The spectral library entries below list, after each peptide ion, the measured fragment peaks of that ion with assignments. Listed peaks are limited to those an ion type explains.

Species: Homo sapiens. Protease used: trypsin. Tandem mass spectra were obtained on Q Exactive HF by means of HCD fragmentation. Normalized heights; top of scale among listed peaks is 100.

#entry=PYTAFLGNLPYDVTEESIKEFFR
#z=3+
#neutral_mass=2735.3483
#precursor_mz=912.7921
mass RelativeIntensity Annotation
233.128 81.98 a2
261.123 45.29 b2
261.160 10.06 FL internal
285.154 12.45 LGN internal
344.160 17.15 b3-H2O
362.170 46.29 b3
376.153 64.36 PYD internal
415.199 16.83 b4-H2O
475.218 11.11 PYDV internal
552.281 13.39 a5
580.280 11.62 b5
598.296 16.88 y4
726.397 19.81 y5
880.431 100.00 y14^2
926.508 19.47 y7
1022.505 14.61 y17^2
1055.551 42.36 y8
1079.043 14.22 y18^2
1184.600 30.59 y9
1285.642 73.10 y10
1384.708 30.22 y11
1499.749 18.31 y12
1759.853 82.37 y14
//
Certainty: high, 99%

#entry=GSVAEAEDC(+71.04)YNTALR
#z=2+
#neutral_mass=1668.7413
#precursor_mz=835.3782
mass RelativeIntensity Annotation
136.075 4.04 imm Y
143.118 4.71 VA-CO internal
158.092 3.29 y1-NH3
171.112 10.04 VA internal
173.092 8.10 TA internal
175.119 38.17 y1
185.128 3.89 AL internal
201.087 33.02 AE internal
216.098 3.99 NT internal
226.118 66.04 b3-H2O
244.130 32.88 b3
272.123 10.71 AEA internal
288.202 11.75 y2
297.154 7.91 b4-H2O
300.155 7.37 VAE internal
315.165 20.54 b4
359.241 15.11 y3
416.215 3.49 a5
426.199 13.49 b5-H2O
444.210 3.44 b5
460.287 16.98 y4
497.234 4.55 b6-H2O
557.301 8.35 y5-NH3
574.330 26.76 y5
737.395 39.14 y6
911.440 80.99 y7
1026.464 79.54 y8
1137.496 9.15 y9-H2O
1138.494 10.66 y9-NH3
1155.511 70.66 y9
1208.541 7.42 y10-H2O
1226.546 100.00 y10
1337.566 12.10 y11-H2O
1338.573 12.26 y11-NH3
1355.585 48.32 y11
1426.629 32.28 y12
//
Certainty: fairly high, 90%

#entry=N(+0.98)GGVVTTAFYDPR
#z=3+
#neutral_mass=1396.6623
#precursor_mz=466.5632
mass RelativeIntensity Annotation
112.088 1.96 imm R-NH3
120.081 44.73 imm F
136.076 15.52 imm Y
173.056 1.87 b2
175.119 19.42 y1
230.077 7.10 b3
255.146 6.67 y2-NH3
272.172 100.00 y2
301.151 8.72 a4
329.145 9.39 b4
400.219 2.52 a5
428.214 2.19 b5
697.326 3.32 y5
//
Certainty: high, 98%

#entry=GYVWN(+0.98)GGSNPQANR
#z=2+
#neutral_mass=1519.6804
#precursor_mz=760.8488
mass RelativeIntensity Annotation
136.076 26.25 imm Y
145.060 2.55 GS internal
159.092 50.29 imm W
175.119 23.05 y1
193.097 45.97 a2
202.084 3.17 SN internal
221.092 72.27 b2
226.119 14.04 PQ internal
230.077 2.92 N(+0.98)GG internal
258.160 6.71 VW-CO internal
259.104 2.93 GSN internal
286.154 9.75 VW internal
289.162 7.14 y2
297.156 5.89 PQA internal
302.114 9.92 WN(+0.98) internal
320.160 18.48 b3
360.199 9.59 y3
401.182 7.00 VWN(+0.98) internal
506.239 6.90 b4
568.285 10.60 y5-NH3
585.310 52.83 y5
682.326 2.98 y6-NH3
699.353 13.95 y6
786.387 12.88 y7
843.405 16.80 y8
900.429 100.00 y9
997.453 2.56 y10-H2O
998.421 3.43 y10-NH3
1015.455 70.90 y10
1183.520 3.28 y11-H2O
1184.499 5.83 y11-NH3
1201.531 36.30 y11
1300.603 2.78 y12
//
Certainty: high, 99%